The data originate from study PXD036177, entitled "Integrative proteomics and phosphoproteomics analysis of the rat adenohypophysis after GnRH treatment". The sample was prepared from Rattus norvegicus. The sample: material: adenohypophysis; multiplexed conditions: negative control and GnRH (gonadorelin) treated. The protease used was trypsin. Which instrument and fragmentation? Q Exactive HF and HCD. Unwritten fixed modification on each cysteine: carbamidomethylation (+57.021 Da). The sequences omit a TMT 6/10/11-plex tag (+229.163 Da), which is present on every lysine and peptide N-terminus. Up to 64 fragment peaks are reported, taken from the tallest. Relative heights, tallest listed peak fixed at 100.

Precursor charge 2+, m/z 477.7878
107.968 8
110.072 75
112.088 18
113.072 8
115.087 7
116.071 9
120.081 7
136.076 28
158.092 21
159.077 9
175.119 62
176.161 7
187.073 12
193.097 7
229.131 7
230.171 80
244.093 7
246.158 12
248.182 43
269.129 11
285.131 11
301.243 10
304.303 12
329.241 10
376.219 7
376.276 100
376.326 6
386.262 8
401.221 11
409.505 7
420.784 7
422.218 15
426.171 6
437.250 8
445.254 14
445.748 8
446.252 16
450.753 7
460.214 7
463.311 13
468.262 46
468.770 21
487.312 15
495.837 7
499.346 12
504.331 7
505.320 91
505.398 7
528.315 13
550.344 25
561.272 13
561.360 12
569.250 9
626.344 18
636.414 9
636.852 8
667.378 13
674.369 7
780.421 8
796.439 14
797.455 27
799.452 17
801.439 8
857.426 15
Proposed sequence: VGIHSGR 0.95
Molecular formula: C38[13C]4H72N13[15N]O11 | Backbone bonds with an ion: 5 of 6 | Order not fixed by the main ion series: S5-G6
Ion assignments: 175.12 [y1+ +R], 626.34 [y6+], 329.24 [b1+ +V], 386.26 [b2+ +G], 499.35 [b3+ +I], 636.41 [b4+ +H], 158.09 [y1-NH3+], 301.24 [a1+], 110.07 [imm(H)], 112.09 [imm(R-NH3)], 230.17 [whole tag]